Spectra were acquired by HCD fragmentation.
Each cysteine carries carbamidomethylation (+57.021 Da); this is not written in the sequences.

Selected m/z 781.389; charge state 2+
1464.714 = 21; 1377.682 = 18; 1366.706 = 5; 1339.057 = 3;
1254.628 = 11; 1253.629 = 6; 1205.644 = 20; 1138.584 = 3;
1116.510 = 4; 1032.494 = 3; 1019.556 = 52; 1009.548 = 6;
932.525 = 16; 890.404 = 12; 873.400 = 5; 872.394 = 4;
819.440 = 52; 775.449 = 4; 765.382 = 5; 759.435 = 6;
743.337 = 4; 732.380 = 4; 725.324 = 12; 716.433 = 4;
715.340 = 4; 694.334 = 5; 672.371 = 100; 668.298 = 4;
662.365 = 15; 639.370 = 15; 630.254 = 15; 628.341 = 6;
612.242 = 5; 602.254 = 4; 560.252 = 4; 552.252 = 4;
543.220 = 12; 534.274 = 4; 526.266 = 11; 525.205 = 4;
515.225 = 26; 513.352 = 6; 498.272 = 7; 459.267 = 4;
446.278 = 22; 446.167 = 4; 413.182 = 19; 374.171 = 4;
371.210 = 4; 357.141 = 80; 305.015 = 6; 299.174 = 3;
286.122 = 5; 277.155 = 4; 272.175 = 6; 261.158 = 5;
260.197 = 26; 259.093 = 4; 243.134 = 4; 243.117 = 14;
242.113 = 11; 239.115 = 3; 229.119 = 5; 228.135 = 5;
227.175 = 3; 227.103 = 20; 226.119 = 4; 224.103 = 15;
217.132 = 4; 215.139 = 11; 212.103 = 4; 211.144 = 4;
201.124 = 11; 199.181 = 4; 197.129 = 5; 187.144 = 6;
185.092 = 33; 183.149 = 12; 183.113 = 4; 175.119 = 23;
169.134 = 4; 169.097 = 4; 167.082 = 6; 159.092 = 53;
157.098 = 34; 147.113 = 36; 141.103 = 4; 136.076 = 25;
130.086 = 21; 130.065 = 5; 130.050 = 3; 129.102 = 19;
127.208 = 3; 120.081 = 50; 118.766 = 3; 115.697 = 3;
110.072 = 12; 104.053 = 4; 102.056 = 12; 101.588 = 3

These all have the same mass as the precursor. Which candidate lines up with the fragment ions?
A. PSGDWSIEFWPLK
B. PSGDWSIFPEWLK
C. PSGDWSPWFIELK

Option B. Counting the matched b and y ions gives 15 for A, 18 for B and 12 for C.

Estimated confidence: very strong, 99%
Peak labels: y1 = 147.113; y2 = 260.197; y3 = 446.278; y5 = 672.371; y6 = 819.440; y7 = 932.525; y8 = 1019.556; y9 = 1205.644; y11 = 1377.682; y12 = 1464.714; b2 = 185.092; b3 = 242.113; b4 = 357.141; b5 = 543.220; b6 = 630.254; b7 = 743.337; b8 = 890.404; b10 = 1116.510; y1-H2O = 129.102; y1-NH3 = 130.086; b2-H2O = 167.082; b3-H2O = 224.103; b5-H2O = 525.205; b6-H2O = 612.242; b7-H2O = 725.324; b8-H2O = 872.394; a2 = 157.098; a5 = 515.225; a6 = 602.254; a7 = 715.340; internal SI-H2O = 183.113; internal SI = 201.124; internal PE = 227.103; internal IF = 261.158; internal FPE = 374.171; internal PEW = 413.182; internal SGDW = 446.167; internal PEWL = 526.266; internal WSIF = 534.274; internal FPEW = 560.252; immonium E = 102.056; immonium F = 120.081; immonium W = 159.092; b8-H2O iso1 = 873.400